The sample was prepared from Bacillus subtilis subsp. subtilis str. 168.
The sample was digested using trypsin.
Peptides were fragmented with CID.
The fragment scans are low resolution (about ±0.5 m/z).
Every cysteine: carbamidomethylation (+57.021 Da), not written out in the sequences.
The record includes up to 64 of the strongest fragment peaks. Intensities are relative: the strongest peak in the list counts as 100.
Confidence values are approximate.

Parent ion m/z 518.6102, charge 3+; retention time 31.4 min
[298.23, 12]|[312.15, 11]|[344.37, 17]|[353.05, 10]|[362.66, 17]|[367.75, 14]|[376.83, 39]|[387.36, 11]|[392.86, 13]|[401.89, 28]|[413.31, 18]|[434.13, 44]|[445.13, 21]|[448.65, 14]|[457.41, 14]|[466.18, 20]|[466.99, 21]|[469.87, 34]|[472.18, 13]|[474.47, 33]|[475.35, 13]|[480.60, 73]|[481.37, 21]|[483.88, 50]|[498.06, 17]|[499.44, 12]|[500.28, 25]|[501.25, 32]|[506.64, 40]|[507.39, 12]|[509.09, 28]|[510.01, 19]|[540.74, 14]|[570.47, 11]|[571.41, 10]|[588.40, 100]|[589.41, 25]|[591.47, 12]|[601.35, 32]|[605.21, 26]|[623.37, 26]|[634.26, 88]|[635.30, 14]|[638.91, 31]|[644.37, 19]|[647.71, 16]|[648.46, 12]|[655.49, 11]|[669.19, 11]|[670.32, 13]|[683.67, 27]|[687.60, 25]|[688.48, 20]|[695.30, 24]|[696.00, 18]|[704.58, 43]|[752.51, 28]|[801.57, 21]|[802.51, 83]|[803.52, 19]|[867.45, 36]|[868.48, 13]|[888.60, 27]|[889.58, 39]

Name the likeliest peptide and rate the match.
AEHVSVEDVNTIIK
ID confidence: near certain

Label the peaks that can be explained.
m/z 588.40: y5+
m/z 802.51: y7+
m/z 483.88: b9++
m/z 434.13: b8++
m/z 704.58: b13++
m/z 376.83: b7++
m/z 867.45: b8+
m/z 474.47: y4+
m/z 638.91: b12-H2O++
m/z 401.89: y7++
m/z 752.51: b7+
m/z 623.37: b6+
m/z 589.41: y5+ M+1
m/z 687.60: y6+
m/z 803.52: y7+ M+1
m/z 540.74: b10++
m/z 868.48: b8+ M+1
m/z 475.35: y4+ M+1
m/z 591.47: b11++
m/z 570.47: y5-H2O+

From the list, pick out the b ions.
b6, b7, b8, b9, b10, b11 and b13.

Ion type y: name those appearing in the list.
y4, y5, y6 and y7.

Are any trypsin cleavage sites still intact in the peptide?
None were missed.